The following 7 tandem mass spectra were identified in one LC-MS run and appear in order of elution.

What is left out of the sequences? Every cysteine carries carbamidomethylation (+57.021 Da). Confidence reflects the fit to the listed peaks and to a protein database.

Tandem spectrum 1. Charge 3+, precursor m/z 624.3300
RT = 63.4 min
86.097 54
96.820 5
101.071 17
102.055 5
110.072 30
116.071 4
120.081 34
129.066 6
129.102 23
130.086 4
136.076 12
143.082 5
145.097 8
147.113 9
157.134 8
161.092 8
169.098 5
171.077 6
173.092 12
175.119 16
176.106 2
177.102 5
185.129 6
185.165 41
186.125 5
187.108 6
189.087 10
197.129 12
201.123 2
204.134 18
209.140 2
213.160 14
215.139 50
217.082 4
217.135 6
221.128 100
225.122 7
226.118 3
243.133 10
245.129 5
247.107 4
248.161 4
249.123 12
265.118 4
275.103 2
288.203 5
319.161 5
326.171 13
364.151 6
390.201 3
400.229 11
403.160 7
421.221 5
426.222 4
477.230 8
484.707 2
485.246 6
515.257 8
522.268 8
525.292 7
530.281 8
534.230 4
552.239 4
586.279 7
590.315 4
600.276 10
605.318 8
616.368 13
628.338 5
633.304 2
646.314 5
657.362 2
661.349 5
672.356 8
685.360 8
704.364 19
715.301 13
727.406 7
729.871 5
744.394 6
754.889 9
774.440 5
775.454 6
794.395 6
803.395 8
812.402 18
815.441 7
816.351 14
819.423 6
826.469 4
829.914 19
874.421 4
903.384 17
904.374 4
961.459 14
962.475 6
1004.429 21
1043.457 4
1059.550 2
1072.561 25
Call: VLAEGNADEKLDPASLTK (probable)
PTMs: none
Cleavages seen: 6 of 17
Fragment matches:
- 147.113: y1
- 248.161: y2
- 616.368: y6
- 729.871: y14^2
- 794.395: y15^2
- 829.914: y16^2
- 213.160: b2
- 812.402: b16^2
- 129.102: y1-18
- 130.086: y1-17
- 116.071: y2-17^2
- 826.469: y8-18
- 803.395: b16-18^2
- 185.165: a2
- 86.097: Imm-L/I
- 102.055: Imm-E
Further peaks fit a co-eluting peptide: TFDTPTHPNSLALSADGK (3+), giving y2 204.134, b2 249.123, y3 319.161, b3 364.151, y5 477.230, y6 590.315, y7 661.349, y8 774.440, y11 1072.561

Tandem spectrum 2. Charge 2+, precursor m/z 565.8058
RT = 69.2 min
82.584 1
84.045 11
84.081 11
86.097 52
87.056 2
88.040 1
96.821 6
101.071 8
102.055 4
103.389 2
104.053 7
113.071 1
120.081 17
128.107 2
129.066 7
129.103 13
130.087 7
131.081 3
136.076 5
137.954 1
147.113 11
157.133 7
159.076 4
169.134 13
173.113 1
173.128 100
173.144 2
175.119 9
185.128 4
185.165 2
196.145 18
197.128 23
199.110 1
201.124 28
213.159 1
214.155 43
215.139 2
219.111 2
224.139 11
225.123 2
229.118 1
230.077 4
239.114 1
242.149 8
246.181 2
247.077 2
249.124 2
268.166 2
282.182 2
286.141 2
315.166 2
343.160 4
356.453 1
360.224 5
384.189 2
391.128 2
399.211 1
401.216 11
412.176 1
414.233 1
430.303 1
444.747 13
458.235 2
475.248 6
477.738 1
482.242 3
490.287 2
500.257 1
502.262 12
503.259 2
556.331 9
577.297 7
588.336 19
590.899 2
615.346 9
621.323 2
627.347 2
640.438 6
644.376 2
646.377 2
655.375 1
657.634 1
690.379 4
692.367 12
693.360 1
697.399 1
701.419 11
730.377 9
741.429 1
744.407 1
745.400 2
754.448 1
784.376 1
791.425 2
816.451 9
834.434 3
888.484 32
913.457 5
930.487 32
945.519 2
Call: TVNDILDNVK (confident)
PTMs: none
Cleavages seen: 8 of 9
Fragment matches:
- 147.113: y1
- 246.181: y2
- 360.224: y3
- 475.248: y4
- 588.336: y5
- 701.419: y6
- 816.451: y7
- 930.487: y8
- 201.124: b2
- 315.166: b3
- 129.103: y1-18
- 130.087: y1-17
- 913.457: y8-17
- 173.128: a2
- 343.160: int NDI
- 84.081: Imm-K-17
- 86.097: Imm-L/I
- 87.056: Imm-N
- 88.040: Imm-D
Further peaks fit a co-eluting peptide: KYDAVISGMDITPER (3+), giving y1 175.119, y3 401.216, y4 502.262, b5 577.297, y5 615.346, b6 690.379, y6 730.377, b8 834.434

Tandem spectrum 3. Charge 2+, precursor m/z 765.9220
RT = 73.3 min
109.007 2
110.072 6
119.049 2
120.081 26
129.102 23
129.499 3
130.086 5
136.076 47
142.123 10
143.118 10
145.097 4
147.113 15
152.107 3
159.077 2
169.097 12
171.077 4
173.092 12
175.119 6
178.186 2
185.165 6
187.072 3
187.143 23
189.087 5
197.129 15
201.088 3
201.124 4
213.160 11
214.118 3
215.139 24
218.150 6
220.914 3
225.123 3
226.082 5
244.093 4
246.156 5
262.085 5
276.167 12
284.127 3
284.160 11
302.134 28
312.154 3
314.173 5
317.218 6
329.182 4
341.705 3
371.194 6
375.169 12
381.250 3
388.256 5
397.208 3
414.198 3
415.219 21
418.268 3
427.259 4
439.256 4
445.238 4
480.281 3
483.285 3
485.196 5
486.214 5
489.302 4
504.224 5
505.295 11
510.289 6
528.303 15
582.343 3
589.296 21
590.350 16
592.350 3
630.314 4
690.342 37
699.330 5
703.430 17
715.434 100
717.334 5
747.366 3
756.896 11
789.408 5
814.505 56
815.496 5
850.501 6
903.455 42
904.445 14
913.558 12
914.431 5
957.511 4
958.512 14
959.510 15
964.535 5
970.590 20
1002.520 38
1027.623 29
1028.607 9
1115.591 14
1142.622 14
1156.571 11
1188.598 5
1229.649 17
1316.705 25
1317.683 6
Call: LTSSDGGVVPLSSIAK (confident)
PTMs: none
Cleavages seen: 12 of 15
Fragment matches:
- 147.113: y1
- 218.150: y2
- 418.268: y4
- 505.295: y5
- 715.434: y7
- 814.505: y8
- 913.558: y9
- 970.590: y10
- 1027.623: y11
- 1142.622: y12
- 1229.649: y13
- 1316.705: y14
- 215.139: b2
- 504.224: b5
- 717.334: b8
- 129.102: y1-18
- 130.086: y1-17
- 201.124: y2-17
- 197.129: b2-18
- 284.160: b3-18
- 371.194: b4-18
- 486.214: b5-18
- 699.330: b8-18
- 187.143: a2
- 214.118: int GGV
Further peaks fit a co-eluting peptide: TAELLVNVTPSETR (2+), giving b2 173.092, y1 175.119, y2 276.167, b3 302.134, b4 415.219, b5 528.303, y5 589.296, y6 690.342, y7 789.408, y8 903.455, y9 1002.520

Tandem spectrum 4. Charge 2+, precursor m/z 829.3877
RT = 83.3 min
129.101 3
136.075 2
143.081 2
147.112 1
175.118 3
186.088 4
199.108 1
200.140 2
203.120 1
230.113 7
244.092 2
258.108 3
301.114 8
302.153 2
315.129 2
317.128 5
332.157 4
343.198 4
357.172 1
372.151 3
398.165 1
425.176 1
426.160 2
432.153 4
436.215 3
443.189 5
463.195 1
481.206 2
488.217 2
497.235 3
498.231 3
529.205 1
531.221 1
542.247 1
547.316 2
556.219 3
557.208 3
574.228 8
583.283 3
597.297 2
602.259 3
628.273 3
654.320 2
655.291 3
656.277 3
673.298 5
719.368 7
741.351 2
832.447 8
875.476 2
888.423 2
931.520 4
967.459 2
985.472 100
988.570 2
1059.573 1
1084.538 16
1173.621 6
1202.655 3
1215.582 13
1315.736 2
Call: AADGQMVPFSAFSSSR (confident)
PTMs: none
Cleavages seen: 12 of 15
Fragment matches:
- 175.118: y1
- 436.215: y4
- 583.283: y5
- 654.320: y6
- 741.351: y7
- 888.423: y8
- 985.472: y9
- 1084.538: y10
- 1215.582: y11
- 143.081: b2
- 258.108: b3
- 315.129: b4
- 443.189: b5
- 574.228: b6
- 673.298: b7
- 332.157: y3-17
- 967.459: y9-18
- 425.176: b5-18
- 426.160: b5-17
- 556.219: b6-18
- 655.291: b7-18
- 230.113: a3
- 186.088: int GQ
- 244.092: int ADG
- 301.114: int DGQ
- 317.128: int GQM
- 372.151: int ADGQ
- 432.153: int DGQM

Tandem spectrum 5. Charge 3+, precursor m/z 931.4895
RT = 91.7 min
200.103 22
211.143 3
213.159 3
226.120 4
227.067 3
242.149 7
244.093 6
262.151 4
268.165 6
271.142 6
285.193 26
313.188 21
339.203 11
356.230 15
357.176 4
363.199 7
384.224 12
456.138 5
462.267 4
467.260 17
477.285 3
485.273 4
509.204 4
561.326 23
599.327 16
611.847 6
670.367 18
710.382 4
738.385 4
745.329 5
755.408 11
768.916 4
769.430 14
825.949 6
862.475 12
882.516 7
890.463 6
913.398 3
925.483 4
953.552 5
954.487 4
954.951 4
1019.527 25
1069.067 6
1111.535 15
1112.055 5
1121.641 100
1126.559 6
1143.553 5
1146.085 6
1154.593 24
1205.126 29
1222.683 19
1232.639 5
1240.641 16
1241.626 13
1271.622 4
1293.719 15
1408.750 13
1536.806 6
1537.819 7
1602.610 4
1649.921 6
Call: AAGLATGNVSTAELQDATPAALVAHVTSR (confident)
PTMs: none
Cleavages seen: 21 of 28
Fragment matches:
- 262.151: y2
- 363.199: y3
- 462.267: y4
- 599.327: y5
- 670.367: y6
- 769.430: y7
- 882.516: y8
- 953.552: y9
- 477.285: y9^2
- 1121.641: y11
- 561.326: y11^2
- 1222.683: y12
- 611.847: y12^2
- 1293.719: y13
- 1408.750: y14
- 1536.806: y15
- 768.916: y15^2
- 1649.921: y16
- 925.483: y18^2
- 1019.527: y20^2
- 1069.067: y21^2
- 1154.593: y23^2
- 1205.126: y24^2
- 1240.641: y25^2
- 200.103: b3
- 313.188: b4
- 384.224: b5
- 485.273: b6
- 755.408: b9
- 1143.553: b13
- 1146.085: y23-17^2
- 467.260: b6-18
- 738.385: b9-17
- 285.193: a4
- 356.230: a5
- 213.159: int LV
- 242.149: int LQ
- 244.093: int QD
- 271.142: int GNV
- 357.176: int LQD
- 1537.819: y15 13C

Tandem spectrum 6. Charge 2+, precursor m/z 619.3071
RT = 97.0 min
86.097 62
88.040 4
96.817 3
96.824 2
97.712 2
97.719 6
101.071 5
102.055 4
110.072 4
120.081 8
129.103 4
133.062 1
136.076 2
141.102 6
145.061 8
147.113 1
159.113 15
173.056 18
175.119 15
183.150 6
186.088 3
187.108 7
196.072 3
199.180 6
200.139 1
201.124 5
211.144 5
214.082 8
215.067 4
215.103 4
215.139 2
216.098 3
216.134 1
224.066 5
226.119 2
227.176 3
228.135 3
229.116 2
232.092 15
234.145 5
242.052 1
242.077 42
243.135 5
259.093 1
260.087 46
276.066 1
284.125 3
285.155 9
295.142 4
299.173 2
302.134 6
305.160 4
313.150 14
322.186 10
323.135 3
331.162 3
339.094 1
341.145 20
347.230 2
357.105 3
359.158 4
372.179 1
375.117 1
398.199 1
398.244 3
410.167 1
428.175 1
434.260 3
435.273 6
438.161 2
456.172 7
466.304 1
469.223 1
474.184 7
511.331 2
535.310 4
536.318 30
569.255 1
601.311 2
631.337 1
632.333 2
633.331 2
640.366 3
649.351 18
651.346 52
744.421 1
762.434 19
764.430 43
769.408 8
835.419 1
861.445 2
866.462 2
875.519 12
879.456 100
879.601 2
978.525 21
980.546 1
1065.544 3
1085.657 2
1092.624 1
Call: DGSVDIDTLFR (confident)
PTMs: none
Cleavages seen: 9 of 10
Fragment matches:
- 175.119: y1
- 322.186: y2
- 435.273: y3
- 536.318: y4
- 651.346: y5
- 764.430: y6
- 879.456: y7
- 978.525: y8
- 173.056: b2
- 260.087: b3
- 359.158: b4
- 474.184: b5
- 305.160: y2-17
- 633.331: y5-18
- 861.445: y7-18
- 242.077: b3-18
- 341.145: b4-18
- 456.172: b5-18
- 569.255: b6-18
- 88.040: a1
- 145.061: a2
- 232.092: a3
- 331.162: a4
- 159.113: int SV-28
- 187.108: int SV
- 201.124: int DI-28
- 215.103: int VD
- 215.139: int TL
- 229.116: int DI
- 284.125: int SVD-18
- 302.134: int SVD
- 86.097: Imm-L/I
- 120.081: Imm-F

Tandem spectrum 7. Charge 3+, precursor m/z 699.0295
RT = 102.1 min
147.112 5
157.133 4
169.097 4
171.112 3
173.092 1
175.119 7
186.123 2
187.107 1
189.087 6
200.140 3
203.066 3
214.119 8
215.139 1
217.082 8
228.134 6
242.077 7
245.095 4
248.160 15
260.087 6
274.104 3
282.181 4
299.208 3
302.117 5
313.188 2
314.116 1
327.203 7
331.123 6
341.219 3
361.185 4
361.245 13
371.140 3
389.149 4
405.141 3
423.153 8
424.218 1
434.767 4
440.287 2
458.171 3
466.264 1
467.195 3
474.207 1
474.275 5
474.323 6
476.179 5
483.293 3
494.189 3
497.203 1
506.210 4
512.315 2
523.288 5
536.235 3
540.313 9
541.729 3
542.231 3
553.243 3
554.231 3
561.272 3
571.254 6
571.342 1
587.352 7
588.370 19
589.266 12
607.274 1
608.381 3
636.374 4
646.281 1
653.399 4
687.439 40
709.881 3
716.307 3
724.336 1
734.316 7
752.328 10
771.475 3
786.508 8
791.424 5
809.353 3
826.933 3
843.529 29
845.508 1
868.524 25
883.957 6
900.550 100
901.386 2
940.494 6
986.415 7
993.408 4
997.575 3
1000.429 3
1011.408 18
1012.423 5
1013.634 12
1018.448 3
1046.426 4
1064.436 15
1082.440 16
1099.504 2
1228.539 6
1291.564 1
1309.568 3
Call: GPM[+15.9949]SSLYGSDALGGVVNIITK (confident)
PTMs: oxidation on M3
Cleavages seen: 17 of 20
Fragment matches:
- 147.112: y1
- 248.160: y2
- 361.245: y3
- 474.323: y4
- 588.370: y5
- 687.439: y6
- 786.508: y7
- 843.529: y8
- 900.550: y9
- 1013.634: y10
- 302.117: b3
- 389.149: b4
- 476.179: b5
- 589.266: b6
- 752.328: b7
- 809.353: b8
- 1011.408: b10
- 1082.440: b11
- 1309.568: b14
- 571.342: y5-17
- 371.140: b4-18
- 458.171: b5-18
- 571.254: b6-18
- 734.316: b7-18
- 993.408: b10-18
- 1018.448: b11-64
- 1064.436: b11-18
- 1291.564: b14-18
- 561.272: a6
- 724.336: a7
- 171.112: int LG
- 186.123: int VN-28
- 200.140: int NI-28
- 203.066: int SD
- 214.119: int VN
- 215.139: int IT
- 228.134: int NI
- 242.077: int GSD-18
- 245.095: int PM[+15.9949]
- 260.087: int GSD
- 274.104: int SDA
- 313.188: int VVN
- 327.203: int VNI
- 331.123: int GSDA
- 341.219: int NII
- 423.153: int YGSD
- 440.287: int VNII

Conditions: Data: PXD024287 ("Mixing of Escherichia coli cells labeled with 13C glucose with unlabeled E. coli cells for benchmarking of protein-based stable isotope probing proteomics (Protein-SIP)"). Sample: Escherichia coli. Benchmark for protein-based stable isotope probing (Protein-SIP) algorithms. Escherichia coli was grown to near-complete labeling on M9 glucose in which 1% or 10% of the glucose was single-carbon (13C2) or fully labeled (13C1-6) 13C glucose, in triplicate cultures. Labeled cells were then mixed with unlabeled cells at fixed ratios (50% to 99% unlabeled) to test quantification of partial labeling. Sample conditions: strain: K-12; material: cell pellet; medium: M9 minimal medium with glucose. Protease for the digest: trypsin. The mass spectrometer used was Q Exactive Plus, with HCD as the fragmentation method.